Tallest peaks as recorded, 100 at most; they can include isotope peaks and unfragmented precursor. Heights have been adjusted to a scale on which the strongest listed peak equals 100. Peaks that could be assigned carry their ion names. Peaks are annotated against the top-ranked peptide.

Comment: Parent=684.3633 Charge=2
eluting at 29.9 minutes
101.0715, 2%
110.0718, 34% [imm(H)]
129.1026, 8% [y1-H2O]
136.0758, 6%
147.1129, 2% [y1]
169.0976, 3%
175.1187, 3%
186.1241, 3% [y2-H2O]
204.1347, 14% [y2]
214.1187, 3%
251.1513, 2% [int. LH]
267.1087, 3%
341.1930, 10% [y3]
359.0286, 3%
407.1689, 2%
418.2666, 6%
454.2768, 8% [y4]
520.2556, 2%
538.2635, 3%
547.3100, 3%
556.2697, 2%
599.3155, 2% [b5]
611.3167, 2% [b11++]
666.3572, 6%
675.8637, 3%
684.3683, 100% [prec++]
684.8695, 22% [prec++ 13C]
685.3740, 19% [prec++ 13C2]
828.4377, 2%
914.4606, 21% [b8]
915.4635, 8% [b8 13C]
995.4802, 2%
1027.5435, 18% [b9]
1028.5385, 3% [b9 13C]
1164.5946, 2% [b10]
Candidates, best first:
  RLEAELSDLHGK, probability 90%
PTMs: none; Molecular formula: C58H98N18O20; Precursor mass error: -6.2 ppm; Bonds covered: 5 of 11; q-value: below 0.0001; From protein: 5-aminolevulinate synthase (hemA, P43089); Protein positions: 95-106; Taxon: Paracoccus denitrificans; Observed mass: 1366.712 Da

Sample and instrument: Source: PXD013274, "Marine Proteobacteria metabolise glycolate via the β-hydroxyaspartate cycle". This one is from Paracoccus denitrificans PD1222. Digestion was done with trypsin. Spectrometer: Q Exactive.